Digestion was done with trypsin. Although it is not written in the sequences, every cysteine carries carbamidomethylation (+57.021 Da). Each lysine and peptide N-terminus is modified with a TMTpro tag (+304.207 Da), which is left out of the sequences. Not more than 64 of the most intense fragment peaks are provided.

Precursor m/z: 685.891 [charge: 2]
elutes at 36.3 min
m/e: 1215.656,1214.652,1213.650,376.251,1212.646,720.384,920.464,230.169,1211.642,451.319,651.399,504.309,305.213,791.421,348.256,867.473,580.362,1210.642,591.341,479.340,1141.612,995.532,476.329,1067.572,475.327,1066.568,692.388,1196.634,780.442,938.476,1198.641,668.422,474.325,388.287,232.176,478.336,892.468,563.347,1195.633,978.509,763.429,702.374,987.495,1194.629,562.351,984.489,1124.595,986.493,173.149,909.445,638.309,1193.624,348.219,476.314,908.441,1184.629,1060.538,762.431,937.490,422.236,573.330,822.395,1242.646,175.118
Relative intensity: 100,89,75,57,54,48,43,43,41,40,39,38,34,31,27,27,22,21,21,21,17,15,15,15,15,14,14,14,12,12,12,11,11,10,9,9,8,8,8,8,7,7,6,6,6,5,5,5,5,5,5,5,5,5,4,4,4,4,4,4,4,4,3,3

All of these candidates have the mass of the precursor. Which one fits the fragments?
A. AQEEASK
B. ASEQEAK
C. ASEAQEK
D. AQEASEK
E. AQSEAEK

Selected: E, AQSEAEK. Matched fragment ions of the b and y series: 6 for A, 6 for B, 6 for C, 8 for D and 12 for E.

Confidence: very strong, 99%
Fragment matches: whole tag at 305.213, a1 at 348.256, b1 at 376.251, y1 at 451.319, a2 at 476.314, b2 at 504.309, y2-H2O at 562.351, a3 at 563.347, b3-H2O at 573.330, y2 at 580.362, b3 at 591.341, y3 at 651.399, a4 at 692.388, b4-H2O at 702.374, b4 at 720.384, y4-H2O at 762.431, a5 at 763.429, y4 at 780.442, b5 at 791.421, y5 at 867.473, a6 at 892.468, b6 at 920.464, y6-NH3 at 978.509, y6 at 995.532